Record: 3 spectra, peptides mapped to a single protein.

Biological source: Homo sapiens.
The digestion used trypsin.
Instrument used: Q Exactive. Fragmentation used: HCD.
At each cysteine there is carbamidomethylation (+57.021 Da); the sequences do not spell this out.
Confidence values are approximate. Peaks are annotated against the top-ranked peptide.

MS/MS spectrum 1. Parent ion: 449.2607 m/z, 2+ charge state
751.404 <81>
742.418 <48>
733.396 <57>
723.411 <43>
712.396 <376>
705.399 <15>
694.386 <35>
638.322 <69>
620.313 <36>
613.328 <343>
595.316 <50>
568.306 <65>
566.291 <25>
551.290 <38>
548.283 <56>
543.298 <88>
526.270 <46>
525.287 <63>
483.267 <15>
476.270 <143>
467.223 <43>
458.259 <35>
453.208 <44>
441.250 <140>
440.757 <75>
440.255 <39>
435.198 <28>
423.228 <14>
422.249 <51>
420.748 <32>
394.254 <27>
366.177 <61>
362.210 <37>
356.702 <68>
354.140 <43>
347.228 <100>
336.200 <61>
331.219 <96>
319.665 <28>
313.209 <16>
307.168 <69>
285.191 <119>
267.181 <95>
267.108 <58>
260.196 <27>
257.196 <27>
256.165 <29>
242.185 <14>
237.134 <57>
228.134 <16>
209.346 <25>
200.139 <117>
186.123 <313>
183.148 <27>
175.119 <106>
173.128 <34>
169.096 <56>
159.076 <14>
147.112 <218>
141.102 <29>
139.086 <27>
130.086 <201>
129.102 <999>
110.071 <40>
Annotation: 110.071 imm. H, 129.102 y1-H2O, 130.086 y1-NH3, 147.112 y1, 169.096 b2-NH3, 186.123 b2, 237.134 VH internal, 242.185 y2-H2O, 257.196 a3, 260.196 y2, 267.108 HE internal, 267.181 b3-H2O, 285.191 b3, 307.168 y5^2, 319.665 b6^2, 347.228 y3, 354.140 HES internal, 356.702 y6^2, 366.177 VHE internal, 394.254 a4, 420.748 y7^2, 422.249 b4, 440.255 precursor-H2O^2, 453.208 VHES internal, 458.259 y4-H2O, 467.223 HESI internal, 476.270 y4, 551.290 b5, 595.316 y5-H2O, 613.328 y5, 620.313 b6-H2O, 638.322 b6, 694.386 y6-H2O, 712.396 y6, 723.411 a7, 733.396 b7-H2O, 751.404 b7
Rank 1: GKVHESIK
Confidence in the match: very high
Alternatives: none

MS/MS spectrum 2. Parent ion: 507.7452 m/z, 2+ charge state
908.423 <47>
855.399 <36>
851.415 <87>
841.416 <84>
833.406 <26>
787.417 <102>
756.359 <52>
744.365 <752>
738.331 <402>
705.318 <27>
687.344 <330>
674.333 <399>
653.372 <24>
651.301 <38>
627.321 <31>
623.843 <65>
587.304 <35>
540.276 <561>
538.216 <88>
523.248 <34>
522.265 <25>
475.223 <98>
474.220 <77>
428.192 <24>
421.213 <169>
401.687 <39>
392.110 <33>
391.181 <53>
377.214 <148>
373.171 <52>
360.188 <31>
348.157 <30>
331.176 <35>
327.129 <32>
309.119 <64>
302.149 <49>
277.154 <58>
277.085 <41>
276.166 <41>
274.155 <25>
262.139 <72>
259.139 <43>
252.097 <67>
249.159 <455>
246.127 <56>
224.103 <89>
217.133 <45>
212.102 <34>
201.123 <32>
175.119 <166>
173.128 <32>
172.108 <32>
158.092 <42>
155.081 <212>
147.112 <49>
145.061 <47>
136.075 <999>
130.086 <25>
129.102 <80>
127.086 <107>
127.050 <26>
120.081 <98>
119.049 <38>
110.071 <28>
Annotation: 129.102 y1-H2O, 130.086 y1-NH3, 136.075 imm. Y, 147.112 y1, 249.159 a2, 262.139 y2, 277.154 b2, 348.157 SLM(ox) internal, 373.171 y3-H2O, 391.181 y3, 392.110 M(ox)ED internal, 474.220 y4-CH4SO, 538.216 y4, 587.304 y5-CH4SO, 651.301 y5, 674.333 y6-CH4SO, 738.331 y6, 787.417 y7-CH4SO, 833.406 y7-H2O, 851.415 y7
Rank 1: YLSLM(ox)EDK
Confidence in the match: very high
Alternatives: none
Likely co-fragmented peptide: DGPGFYTTR [z=2] - 175.119 y1, 276.166 y2, 327.129 b4, 377.214 y3, 540.276 y4, 687.344 y5, 744.365 y6, 841.416 y7

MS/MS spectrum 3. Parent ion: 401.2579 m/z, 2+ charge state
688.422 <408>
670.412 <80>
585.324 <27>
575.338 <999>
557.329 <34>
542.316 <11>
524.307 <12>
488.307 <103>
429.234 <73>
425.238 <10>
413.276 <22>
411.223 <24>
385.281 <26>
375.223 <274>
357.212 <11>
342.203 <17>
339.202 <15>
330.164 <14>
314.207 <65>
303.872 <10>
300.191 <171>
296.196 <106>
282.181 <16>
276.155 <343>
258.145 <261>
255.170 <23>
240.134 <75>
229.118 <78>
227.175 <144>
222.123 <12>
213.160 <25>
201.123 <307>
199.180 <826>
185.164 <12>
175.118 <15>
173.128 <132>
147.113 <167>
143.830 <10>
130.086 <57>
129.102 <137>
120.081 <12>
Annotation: 129.102 y1-H2O, 130.086 y1-NH3, 147.113 y1, 173.128 LS-CO internal, 185.164 LV-CO internal, 199.180 a2, 201.123 LS internal, 213.160 LV internal, 227.175 b2, 229.118 VE internal, 258.145 y2-H2O, 276.155 y2, 282.181 SLV-H2O internal, 296.196 b3-H2O, 300.191 SLV internal, 314.207 b3, 342.203 LVE internal, 357.212 y3-H2O, 375.223 y3, 413.276 LSLV internal, 429.234 SLVE internal, 488.307 y4, 557.329 y5-H2O, 575.338 y5, 670.412 y6-H2O, 688.422 y6
Rank 1: LLSLVEK
Confidence in the match: very high
Alternatives: none

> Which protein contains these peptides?
Ryanodine receptor 2 (RYR2, Q92736).